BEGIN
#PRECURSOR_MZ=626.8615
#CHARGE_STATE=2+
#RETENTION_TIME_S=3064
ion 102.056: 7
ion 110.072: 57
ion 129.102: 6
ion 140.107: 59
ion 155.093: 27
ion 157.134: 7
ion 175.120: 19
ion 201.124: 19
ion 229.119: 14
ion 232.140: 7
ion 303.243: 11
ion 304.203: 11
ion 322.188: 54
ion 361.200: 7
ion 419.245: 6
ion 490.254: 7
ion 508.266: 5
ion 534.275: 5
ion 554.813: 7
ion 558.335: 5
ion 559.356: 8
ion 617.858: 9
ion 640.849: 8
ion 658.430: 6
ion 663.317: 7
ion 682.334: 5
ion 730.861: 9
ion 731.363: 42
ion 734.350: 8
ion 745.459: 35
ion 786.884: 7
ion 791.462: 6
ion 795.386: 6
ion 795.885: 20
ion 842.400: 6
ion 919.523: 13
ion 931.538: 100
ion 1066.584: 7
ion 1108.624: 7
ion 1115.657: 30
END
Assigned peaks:
- y1, 175.120
- y4, 559.356
- y5, 658.430
- y6, 745.459
- y7, 931.538
- y8, 1115.657
- y8^2, 558.335
- b2, 322.188
- b3, 508.266
- b3-H2O, 490.254
- parent-H2O^2, 617.858
- imm H, 110.072
Proposed sequence: HK[Propionyl]WSVLK[Propionyl]SR (confidence 90%)
Molecular formula: C58H93N17O14
Calculated monoisotopic mass: 1251.7088 Da
Mass error: -0.3 ppm
Matched intensity: 49%
Bonds covered: 6 of 8
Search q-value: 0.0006
Residues the ladder does not order: L6-S8

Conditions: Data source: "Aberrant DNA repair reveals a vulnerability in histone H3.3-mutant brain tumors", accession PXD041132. The sample was prepared from Homo sapiens. Recorded for this sample: strain: U2OS; material: cells (histone gel bands from total extract). Proteolysis was carried out with trypsin. Instrument used: Q Exactive HF. Fragmentation used: HCD.